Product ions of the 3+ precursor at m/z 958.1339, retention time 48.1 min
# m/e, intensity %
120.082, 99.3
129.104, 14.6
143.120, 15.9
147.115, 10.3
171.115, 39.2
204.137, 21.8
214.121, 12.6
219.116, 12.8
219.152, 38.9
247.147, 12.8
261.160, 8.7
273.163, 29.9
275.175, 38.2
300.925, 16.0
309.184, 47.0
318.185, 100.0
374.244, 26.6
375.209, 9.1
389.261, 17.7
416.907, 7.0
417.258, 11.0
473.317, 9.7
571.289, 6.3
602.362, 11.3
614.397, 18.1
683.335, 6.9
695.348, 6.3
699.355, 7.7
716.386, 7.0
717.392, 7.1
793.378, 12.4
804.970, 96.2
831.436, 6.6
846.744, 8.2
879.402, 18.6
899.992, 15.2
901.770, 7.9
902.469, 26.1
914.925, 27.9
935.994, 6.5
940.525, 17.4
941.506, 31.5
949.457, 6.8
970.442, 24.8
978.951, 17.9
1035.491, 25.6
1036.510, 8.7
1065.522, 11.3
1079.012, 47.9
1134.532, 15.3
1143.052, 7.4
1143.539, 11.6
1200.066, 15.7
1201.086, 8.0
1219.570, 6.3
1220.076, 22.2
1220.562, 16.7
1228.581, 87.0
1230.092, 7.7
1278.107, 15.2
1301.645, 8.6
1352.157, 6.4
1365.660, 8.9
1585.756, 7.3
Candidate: VAFVGNQSLQAGDGYHYYNADEVVAGK
Confidence in the match: 99%
Matched intensity: 60%
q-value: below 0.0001
Organism: Leuconostoc gelidum
Measured neutral mass: 2871.380 Da
Labelled peaks:
b3 318.185
immonium F 120.082
y20^2+ 1079.012
b2 171.115
int. FV-CO 219.152
y3 275.175
y17^2+ 914.925
y4 374.244
y9 902.469
y19^2+ 1035.491
y18-NH3^2+ 970.442
y2 204.137
y16^2+ 879.402
y18^2+ 978.951
a4 389.261
a2 143.120
y22^2+ 1200.066
y21-NH3^2+ 1134.532
y24^2+ 1278.107
y1-H2O 129.104
int. FV 247.147
int. AF 219.116
y14^2+ 793.378
y6 602.362
b4 417.258
y1 147.115
y5 473.317
int. AFVG 375.209
y12 1365.660
b7-NH3 699.355
y21^2+ 1143.052
y14 1585.756
y7 717.392
b7 716.386
y12^2+ 683.335
y23-H2O^2+ 1219.570
b6-NH3 571.289

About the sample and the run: Sample conditions: material: bacterial cells; medium: meat simulation medium; time: exponential growth phase. The digesting enzyme was trypsin. Acquisition: HCD on Q Exactive HF-X.